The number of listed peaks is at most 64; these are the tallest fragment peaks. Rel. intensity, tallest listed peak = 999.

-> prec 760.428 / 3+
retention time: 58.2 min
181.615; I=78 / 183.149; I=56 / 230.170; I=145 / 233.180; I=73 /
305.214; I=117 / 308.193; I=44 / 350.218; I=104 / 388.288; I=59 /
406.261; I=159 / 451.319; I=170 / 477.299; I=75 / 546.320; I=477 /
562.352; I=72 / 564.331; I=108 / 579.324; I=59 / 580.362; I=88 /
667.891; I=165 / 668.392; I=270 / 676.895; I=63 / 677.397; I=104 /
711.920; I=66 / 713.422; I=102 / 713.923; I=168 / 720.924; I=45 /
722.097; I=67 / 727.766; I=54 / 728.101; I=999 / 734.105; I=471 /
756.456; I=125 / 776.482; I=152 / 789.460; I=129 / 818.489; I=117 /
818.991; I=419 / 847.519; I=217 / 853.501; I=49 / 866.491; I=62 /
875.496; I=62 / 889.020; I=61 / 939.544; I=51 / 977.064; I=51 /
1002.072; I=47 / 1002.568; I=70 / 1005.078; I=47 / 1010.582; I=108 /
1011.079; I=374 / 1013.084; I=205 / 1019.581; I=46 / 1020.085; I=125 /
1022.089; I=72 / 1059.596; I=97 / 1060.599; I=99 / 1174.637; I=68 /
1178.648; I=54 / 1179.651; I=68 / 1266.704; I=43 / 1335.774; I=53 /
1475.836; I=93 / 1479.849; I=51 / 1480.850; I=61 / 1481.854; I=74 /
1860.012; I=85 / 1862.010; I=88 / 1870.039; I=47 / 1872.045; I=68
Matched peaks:
y1 451.319
y2 580.362
y4 776.482
y5 847.519
y7 1059.596
y10++ 713.422
y12++ 818.489
b1 406.261
b2 477.299
y2-H2O 562.352
b3-H3PO4 546.320
b5-H3PO4 756.456
b6-H3PO4 853.501
b10-H3PO4++ 667.891
prec-H3PO4+++ 727.766
int(PLRPD) 579.324
whole tag 305.214
b10-H3PO4++ M+1 668.392
y10++ M+1 713.923
y7 M+1 1060.599
Top hit: [TMTpro]-TAS[Phospho]PLPLRPDAPVEK[TMTpro]
Posterior probability: 99%
Lower-ranked matches: none close
Monoisotopic mass: 2278.2583 Da | Bonds covered: 9 of 14 | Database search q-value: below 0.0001 | Organism: Homo sapiens | Precursor neutral mass: 2278.262 Da

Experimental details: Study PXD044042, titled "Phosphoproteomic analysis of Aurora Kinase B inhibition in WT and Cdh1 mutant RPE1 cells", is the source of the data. The sample is from Homo sapiens. Experimental condition: strain: RPE1; material: cells; tmt mix: wild type and Cdh1 mutant, barasertib and untreated. For digestion, trypsin was used. Data were collected with HCD fragmentation on Orbitrap Eclipse.